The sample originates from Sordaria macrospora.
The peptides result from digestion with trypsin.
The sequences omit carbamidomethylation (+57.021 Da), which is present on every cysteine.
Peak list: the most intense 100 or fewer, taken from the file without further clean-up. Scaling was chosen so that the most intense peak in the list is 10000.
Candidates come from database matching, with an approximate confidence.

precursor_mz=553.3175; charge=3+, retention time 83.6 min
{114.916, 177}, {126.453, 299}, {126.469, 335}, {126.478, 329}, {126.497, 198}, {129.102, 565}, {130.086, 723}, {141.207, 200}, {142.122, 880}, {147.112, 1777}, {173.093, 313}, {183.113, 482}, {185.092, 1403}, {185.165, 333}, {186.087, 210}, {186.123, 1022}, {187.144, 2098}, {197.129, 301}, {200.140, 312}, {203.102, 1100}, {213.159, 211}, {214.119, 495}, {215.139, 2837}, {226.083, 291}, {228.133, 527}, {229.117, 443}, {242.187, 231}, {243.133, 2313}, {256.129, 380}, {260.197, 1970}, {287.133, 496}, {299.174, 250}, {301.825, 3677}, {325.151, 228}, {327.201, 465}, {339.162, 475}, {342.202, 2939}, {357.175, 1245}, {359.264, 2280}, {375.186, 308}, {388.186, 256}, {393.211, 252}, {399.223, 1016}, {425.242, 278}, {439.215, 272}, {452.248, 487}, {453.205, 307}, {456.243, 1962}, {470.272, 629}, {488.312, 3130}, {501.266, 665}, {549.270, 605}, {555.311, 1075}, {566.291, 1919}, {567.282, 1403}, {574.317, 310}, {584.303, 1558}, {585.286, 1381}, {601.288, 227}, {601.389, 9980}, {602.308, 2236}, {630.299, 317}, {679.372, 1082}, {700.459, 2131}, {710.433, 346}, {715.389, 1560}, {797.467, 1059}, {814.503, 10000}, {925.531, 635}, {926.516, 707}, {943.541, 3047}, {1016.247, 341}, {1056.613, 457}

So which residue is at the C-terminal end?
Lysine, i.e. K.

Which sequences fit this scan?
ITTTANLENVLEVLK
How sure: 99%

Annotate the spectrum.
{"129.10": "y1-H2O", "130.09": "y1-NH3", "147.11": "y1", "173.09": "TA internal", "185.09": "TT-H2O internal", "185.17": "VL-CO internal", "186.09": "AN internal", "186.12": "NV-CO internal", "187.14": "a2", "197.13": "b2-H2O", "200.14": "NL-CO internal", "203.10": "TT internal", "213.16": "VL internal", "214.12": "NV internal", "215.14": "b2", "228.13": "NL internal", "229.12": "EV internal", "242.19": "y2-H2O", "243.13": "LE internal", "260.20": "y2", "287.13": "TAN internal", "327.20": "NVL internal", "342.20": "VLE internal", "357.18": "NLE internal", "359.26": "y3", "375.19": "TTTA internal", "399.22": "b4-H2O", "456.24": "LENV internal", "488.31": "y4", "574.32": "a6", "584.30": "b6-H2O", "585.29": "b6-NH3", "601.39": "y5", "602.31": "b6", "700.46": "y6", "715.39": "b7", "797.47": "y7-NH3", "814.50": "y7", "925.53": "y8-H2O", "926.52": "y8-NH3", "943.54": "y8", "1056.61": "y9"}

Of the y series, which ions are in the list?
y1, y2, y3, y4, y5, y6, y7, y8 and y9.